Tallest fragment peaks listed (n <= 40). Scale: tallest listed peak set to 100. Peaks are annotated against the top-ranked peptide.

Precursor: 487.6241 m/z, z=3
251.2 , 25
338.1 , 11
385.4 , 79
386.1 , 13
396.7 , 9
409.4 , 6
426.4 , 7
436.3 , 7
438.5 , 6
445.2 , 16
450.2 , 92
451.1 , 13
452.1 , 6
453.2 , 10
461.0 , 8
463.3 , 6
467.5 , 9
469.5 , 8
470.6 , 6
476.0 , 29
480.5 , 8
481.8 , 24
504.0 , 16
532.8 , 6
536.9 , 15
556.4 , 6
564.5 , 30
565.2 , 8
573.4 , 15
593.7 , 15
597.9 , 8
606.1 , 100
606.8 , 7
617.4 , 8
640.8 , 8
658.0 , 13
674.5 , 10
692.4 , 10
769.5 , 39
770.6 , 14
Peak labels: 573.4 y(5); 769.5 y(7); 385.4 y(7)++; 606.1 y(11)++; 674.5 y(12)++; 450.2 y(12)+++; 251.2 b(2); 436.3 b(4); 564.5 b(5); 692.4 b(6); 445.2 b(8)++; 480.5 b(9)++; 536.9 b(10)++; 593.7 b(11)++; 658.0 b(12)++; 556.4 y(5)-NH3; 481.8 precursor-H2O+++; 770.6 y(7) M+1
Proposed peptide: LHNAQKPVALIEK - 99%
Mods: none | Chemical formula: C66H113N19O18 | Theoretical neutral mass: 1459.8511 Da | Precursor mass error: -0.4 ppm | Matched intensity: 71% | Precursor neutral mass: 1459.850 Da | Order not shown by the fragments: N3-A4, P7-V8

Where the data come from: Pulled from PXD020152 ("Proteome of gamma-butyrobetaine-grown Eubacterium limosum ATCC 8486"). Source species: Eubacterium limosum. Cells lysed (RIPA, urea/thiourea), TCA precipitated, reduced, alkylated, trypsin digested; online 2D LC (high-pH C18 in 8 fractions, then low-pH C18) on Orbitrap Fusion, data-dependent MS/MS. Experimental condition: strain: ATCC 8486; genome: CP019962.1; material: cells; treatment: gamma-butyrobetaine as growth substrate; dose: 50 mM; medium: defined anaerobic low salt medium. Proteolysis was carried out with trypsin. Run on Orbitrap Fusion. Fragment tolerance: 0.5 m/z.